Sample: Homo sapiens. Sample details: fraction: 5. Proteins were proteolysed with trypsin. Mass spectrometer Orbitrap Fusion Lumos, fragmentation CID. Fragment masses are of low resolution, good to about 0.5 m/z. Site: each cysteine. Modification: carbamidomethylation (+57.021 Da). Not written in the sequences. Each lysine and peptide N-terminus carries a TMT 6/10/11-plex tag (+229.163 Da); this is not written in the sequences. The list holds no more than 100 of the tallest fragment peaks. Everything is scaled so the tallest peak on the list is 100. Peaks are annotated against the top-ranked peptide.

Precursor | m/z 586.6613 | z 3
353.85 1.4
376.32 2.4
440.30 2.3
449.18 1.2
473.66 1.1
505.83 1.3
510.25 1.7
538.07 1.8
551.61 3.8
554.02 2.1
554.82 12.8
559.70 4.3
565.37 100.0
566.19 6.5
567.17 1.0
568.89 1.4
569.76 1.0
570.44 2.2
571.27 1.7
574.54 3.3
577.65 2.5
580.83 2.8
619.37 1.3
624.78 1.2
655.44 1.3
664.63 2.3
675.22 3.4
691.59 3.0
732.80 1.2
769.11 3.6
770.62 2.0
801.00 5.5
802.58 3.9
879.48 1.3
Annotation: 376.32: y1; 570.44: b5²⁺; 580.83: parent-H2O³⁺
Peptide: KFM[Oxidation]EENEK
P(correct): 90%
Modifications: oxidation on M3
Elemental formula: C69[13C]12H131N14[15N]3O23S
Theoretical neutral mass: 1756.9638 Da
Precursor error: -1.0 ppm
Explained intensity: 4%
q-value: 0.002
From protein: B-cell receptor-associated protein 29 (BCAP29, Q9UHQ4)
Location: 150-157
Protein's organism: Homo sapiens
Order taken from the database: K1-E5, N6-E7